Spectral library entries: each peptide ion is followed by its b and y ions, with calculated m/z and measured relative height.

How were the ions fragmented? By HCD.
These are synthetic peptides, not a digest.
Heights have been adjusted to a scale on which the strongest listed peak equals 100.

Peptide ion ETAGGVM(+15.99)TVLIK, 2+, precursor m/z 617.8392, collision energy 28
147.113 54 y1
231.098 26 b2
260.197 30 y2
302.135 5 b3
359.156 2 b4
360.720 4 y6++
373.281 37 y3
410.254 8 y7++
438.765 12 y8++
467.276 34 y9++
472.349 8 y4
502.794 43 y10++
515.246 3 b6
553.318 9 y11++
573.397 28 y5
662.281 3 b7
720.432 95 y6
819.501 26 y7
862.398 2 b9
876.522 50 y8
933.544 100 y9
975.482 4 b10
1004.581 84 y10
1105.629 2 y11

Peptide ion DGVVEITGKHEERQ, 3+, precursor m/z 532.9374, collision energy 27
147.076 9 y1
173.056 4 b2
272.124 23 b3
349.664 2 y5++
371.193 4 b4
432.220 2 y3
442.223 4 y7++
492.746 12 y8++
500.235 2 b5
549.289 18 y9++
561.263 2 y4
613.810 47 y10++
663.344 100 y11++
698.322 4 y5
712.878 5 y12++
725.868 1 b13++
741.389 1 y13++
883.438 2 y7

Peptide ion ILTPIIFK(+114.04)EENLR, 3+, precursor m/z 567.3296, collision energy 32
175.119 15 y1
227.175 72 b2
288.203 7 y2
328.223 16 b3
402.246 20 y3
425.276 17 b4
451.738 11 y6++
525.272 29 y7++
531.289 33 y4
538.360 4 b5
581.814 20 y8++
638.356 8 y9++
660.331 75 y5
686.883 89 y10++
737.407 42 y11++
902.469 52 y6
1049.537 100 y7
1162.621 80 y8
1275.706 14 y9
1372.758 7 y10

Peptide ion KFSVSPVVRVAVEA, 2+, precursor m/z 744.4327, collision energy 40
219.098 3 y2
276.171 38 b2
363.203 24 b3
462.271 6 b4
549.303 3 b5
644.373 15 y6
743.441 12 y7
842.509 9 y8
939.562 100 y9
1026.594 85 y10
1125.663 26 y11
1212.695 74 y12
1359.763 9 y13

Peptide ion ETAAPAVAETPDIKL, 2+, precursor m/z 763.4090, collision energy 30
132.102 2 y1
231.098 8 b2
260.197 14 y2
302.135 42 b3
373.172 16 b4
373.281 11 y3
577.327 28 y11++
585.361 28 y5
640.330 6 b7
686.408 15 y6
697.862 8 b14++
815.451 11 y7
886.488 32 y8
985.556 21 y9
1056.594 10 y10
1153.646 100 y11
1224.683 6 y12

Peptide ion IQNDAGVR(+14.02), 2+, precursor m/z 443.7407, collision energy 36
189.135 93 y1
242.150 17 b2
288.203 9 y2
345.224 43 y3
356.193 1 b3
416.262 99 y4
531.289 33 y5
645.331 100 y6

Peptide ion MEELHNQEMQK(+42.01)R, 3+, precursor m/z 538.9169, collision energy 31
175.119 11 y1
261.090 24 b2
302.665 2 y4++
345.224 11 y2
377.663 2 b6++
390.133 3 b3
441.692 5 b7++
473.283 32 y3
556.767 79 y8++
604.324 47 y4
613.309 34 y9++
640.276 2 b5
677.830 56 y10++
742.352 100 y11++
861.425 30 y6
882.377 5 b7
975.468 62 y7
1011.420 7 b8
1112.527 9 y8
1225.611 2 y9